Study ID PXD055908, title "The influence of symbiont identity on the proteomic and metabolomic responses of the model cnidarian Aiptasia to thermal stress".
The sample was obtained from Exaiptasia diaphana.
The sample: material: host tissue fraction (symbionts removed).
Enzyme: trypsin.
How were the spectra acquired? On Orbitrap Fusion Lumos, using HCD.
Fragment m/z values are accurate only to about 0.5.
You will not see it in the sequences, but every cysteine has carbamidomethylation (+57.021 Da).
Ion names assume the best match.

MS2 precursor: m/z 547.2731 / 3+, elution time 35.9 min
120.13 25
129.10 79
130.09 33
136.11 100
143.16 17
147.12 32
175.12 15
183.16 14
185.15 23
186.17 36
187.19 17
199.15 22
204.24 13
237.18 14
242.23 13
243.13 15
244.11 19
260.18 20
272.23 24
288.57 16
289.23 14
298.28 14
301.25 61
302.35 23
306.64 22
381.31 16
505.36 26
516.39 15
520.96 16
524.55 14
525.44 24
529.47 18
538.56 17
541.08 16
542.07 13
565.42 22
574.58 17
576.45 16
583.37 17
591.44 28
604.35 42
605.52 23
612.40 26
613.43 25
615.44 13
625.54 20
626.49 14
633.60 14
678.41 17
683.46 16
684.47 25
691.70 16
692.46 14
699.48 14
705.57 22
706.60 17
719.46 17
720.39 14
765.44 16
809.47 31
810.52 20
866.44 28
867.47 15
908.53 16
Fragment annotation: no assignments
Candidates: not identified